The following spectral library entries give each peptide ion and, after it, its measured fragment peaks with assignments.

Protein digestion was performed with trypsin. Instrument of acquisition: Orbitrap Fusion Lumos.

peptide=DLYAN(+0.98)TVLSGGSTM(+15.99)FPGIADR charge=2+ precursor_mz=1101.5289
• [173.1283, 6]
• [175.1186, 53] "y1"
• [187.0708, 4] "int(AN(+0.98))"
• [201.1231, 32] "a2"
• [207.1123, 8] "int(YA-CO)"
• [216.0977, 4]
• [217.0814, 7] "int(N(+0.98)T)"
• [229.1180, 37] "b2"
• [235.1073, 13] "int(YA)"
• [249.1593, 6] "int(LY-CO)"
• [270.1084, 9] "int(AN(+0.98)T-H2O)"
• [270.1446, 5]
• [277.1548, 9] "int(LY)"
• [283.1669, 4]
• [288.1197, 11] "int(AN(+0.98)T)"
• [290.1463, 14] "y2"
• [298.1401, 15] "int(N(+0.98)TV-H2O)"
• [300.1568, 4] "int(IAD)"
• [316.1511, 7] "int(N(+0.98)TV)"
• [328.1863, 5]
• [339.2031, 4] "int(PGIA)"
• [347.1599, 8]
• [350.1351, 24] "int(YAN(+0.98))"
• [361.1838, 28] "y3"
• [369.1788, 9]
• [376.1870, 6]
• [392.1822, 50] "b3"
• [411.2233, 10]
• [429.2314, 5]
• [433.1730, 12]
• [446.2306, 4]
• [451.1860, 7] "int(YAN(+0.98)T)"
• [454.2286, 7] "int(PGIAD)"
• [463.2195, 24] "b4"
• [471.2586, 4]
• [474.2680, 5] "y4"
• [482.2619, 5]
• [484.2028, 4]
• [488.2322, 5]
• [504.2491, 4]
• [531.2870, 11] "y5"
• [532.2435, 8]
• [546.2575, 4]
• [550.2523, 4] "a5"
• [568.3091, 7]
• [574.2843, 6]
• [578.2462, 9] "b5"
• [597.2902, 6]
• [611.3178, 12] "y6-NH3"
• [626.3300, 6]
• [628.3424, 89] "y6"
• [633.2915, 4]
• [645.3211, 6]
• [647.2738, 4]
• [660.3010, 6]
• [661.2870, 32] "b6-H2O"
• [679.2959, 23] "b6"
• [715.3433, 4]
• [732.3580, 6]
• [733.3499, 5]
• [734.3359, 4]
• [742.3395, 4]
• [758.3849, 7] "y7-NH3"
• [759.3782, 7]
• [760.3541, 24] "b7-H2O"
• [775.4100, 29] "y7"
• [778.3687, 7] "b7"
• [832.4307, 17]
• [858.4476, 10] "y8-CH4SO"
• [891.4588, 5] "b8"
• [916.4506, 6]
• [922.4442, 7] "y8"
• [959.4941, 12] "y9-CH4SO"
• [960.4837, 9]
• [1023.4910, 9] "y9"
• [1024.5076, 6]
• [1046.5265, 15] "y10-CH4SO"
• [1103.5494, 23] "y11-CH4SO"
• [1110.5237, 8] "y10"
• [1160.5719, 69] "y12-CH4SO"
• [1167.5432, 12] "y11"
• [1224.5707, 40] "y12"
• [1229.5878, 7]
• [1247.6045, 100] "y13-CH4SO"
• [1293.5837, 6] "y13-H2O"
• [1311.6014, 56] "y13"
• [1342.6788, 9]
• [1360.6879, 98] "y14-CH4SO"
• [1406.6830, 5] "y14-H2O"
• [1424.6869, 46] "y14"
• [1459.7565, 21] "y15-CH4SO"
• [1523.7512, 11] "y15"
• [1560.7925, 13]
• [1624.8346, 5]
• [1625.8008, 7]
• [1675.8374, 10] "y17-CH4SO"
• [1739.8364, 4] "y17"
• [1740.8324, 5] "y17 iso1"
• [1746.8816, 4]
• [1747.8723, 5]
Confidence: almost certain